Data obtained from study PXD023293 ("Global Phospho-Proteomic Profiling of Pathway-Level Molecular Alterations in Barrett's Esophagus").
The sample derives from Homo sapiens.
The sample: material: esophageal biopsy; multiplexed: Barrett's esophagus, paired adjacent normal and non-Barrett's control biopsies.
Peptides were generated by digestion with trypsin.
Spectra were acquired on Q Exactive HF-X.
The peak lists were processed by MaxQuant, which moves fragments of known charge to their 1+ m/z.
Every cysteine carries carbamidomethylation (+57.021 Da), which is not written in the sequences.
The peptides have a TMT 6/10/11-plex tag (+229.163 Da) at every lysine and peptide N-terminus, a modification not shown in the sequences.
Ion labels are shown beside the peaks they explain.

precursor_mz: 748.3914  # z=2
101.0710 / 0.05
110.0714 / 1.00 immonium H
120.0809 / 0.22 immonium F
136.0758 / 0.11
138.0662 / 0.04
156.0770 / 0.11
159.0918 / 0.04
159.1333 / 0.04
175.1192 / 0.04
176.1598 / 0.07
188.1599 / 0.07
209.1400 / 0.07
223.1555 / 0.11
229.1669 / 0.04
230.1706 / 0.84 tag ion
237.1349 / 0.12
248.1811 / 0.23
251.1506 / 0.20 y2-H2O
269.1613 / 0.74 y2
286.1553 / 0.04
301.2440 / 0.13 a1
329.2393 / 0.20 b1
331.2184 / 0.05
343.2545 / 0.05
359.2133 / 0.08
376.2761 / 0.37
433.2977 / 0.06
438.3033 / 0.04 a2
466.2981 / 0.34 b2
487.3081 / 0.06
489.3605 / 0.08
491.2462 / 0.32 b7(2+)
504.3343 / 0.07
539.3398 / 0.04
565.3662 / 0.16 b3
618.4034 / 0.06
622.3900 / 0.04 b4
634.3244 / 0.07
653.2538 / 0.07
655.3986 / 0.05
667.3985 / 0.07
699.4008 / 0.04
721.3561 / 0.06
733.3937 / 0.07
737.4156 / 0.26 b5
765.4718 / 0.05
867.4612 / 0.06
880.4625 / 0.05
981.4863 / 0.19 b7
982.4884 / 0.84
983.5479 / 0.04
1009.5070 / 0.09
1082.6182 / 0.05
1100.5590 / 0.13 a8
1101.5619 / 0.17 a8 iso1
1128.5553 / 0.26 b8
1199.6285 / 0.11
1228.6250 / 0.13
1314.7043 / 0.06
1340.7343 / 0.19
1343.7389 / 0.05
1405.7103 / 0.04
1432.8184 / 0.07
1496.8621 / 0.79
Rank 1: VHVGDEDFVHL (confidence 99%)
Molecular formula: C65[13C]4H103N16[15N]O20
Calculated monoisotopic mass: 1494.7670 Da
Cleavages seen: 8 of 10
Source protein: Cystatin-B (CSTB, P04080)
Specificity: one end was not made by the enzyme